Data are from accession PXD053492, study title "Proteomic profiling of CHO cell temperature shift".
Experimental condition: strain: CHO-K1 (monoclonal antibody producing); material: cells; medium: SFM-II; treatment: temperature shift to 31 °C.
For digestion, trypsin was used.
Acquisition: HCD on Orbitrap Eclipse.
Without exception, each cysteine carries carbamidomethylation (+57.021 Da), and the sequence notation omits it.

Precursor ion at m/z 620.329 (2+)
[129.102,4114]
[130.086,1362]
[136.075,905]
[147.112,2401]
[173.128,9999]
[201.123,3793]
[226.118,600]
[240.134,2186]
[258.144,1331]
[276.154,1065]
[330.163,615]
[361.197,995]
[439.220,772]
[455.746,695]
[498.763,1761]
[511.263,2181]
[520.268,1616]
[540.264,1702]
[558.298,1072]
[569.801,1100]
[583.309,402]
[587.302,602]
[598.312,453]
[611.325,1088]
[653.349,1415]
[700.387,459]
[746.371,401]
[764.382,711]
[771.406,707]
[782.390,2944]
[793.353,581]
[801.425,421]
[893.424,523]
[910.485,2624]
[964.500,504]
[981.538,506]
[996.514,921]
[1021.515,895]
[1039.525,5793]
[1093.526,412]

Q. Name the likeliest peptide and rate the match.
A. TVEKEITYEK - 90%

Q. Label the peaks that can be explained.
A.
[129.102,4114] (y1-18)
[130.086,1362] (y1-17)
[136.075,905] (immonium Y)
[147.112,2401] (y1)
[173.128,9999] (a2)
[201.123,3793] (b2)
[226.118,600] (none)
[240.134,2186] (none)
[258.144,1331] (y2-18)
[276.154,1065] (y2)
[330.163,615] (b3)
[361.197,995] (none)
[439.220,772] (y3)
[455.746,695] (y7(2+))
[498.763,1761] (none)
[511.263,2181] (y8-18(2+))
[520.268,1616] (y8(2+))
[540.264,1702] (y4)
[558.298,1072] (none)
[569.801,1100] (y9(2+))
[583.309,402] (none)
[587.302,602] (b5)
[598.312,453] (none)
[611.325,1088] (prec-18(2+))
[653.349,1415] (y5)
[700.387,459] (b6)
[746.371,401] (none)
[764.382,711] (y6-18)
[771.406,707] (none)
[782.390,2944] (y6)
[793.353,581] (none)
[801.425,421] (b7)
[893.424,523] (none)
[910.485,2624] (y7)
[964.500,504] (b8)
[981.538,506] (none)
[996.514,921] (none)
[1021.515,895] (y8-18)
[1039.525,5793] (y8)
[1093.526,412] (none)

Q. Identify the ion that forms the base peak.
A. The annotation at m/z 173.128 is a2, which stands for the first 2 residues (TV), charge 1+, minus CO.

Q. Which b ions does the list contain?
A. b2, b3, b5, b6, b7 and b8.

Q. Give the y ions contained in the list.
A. y1, y2, y3, y4, y5, y6, y7, y8 and y9.

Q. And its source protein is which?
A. Serpin B6 (LOC100760352, A0A8C2M7B0), residues 266 to 275 (shared; other genes: 1).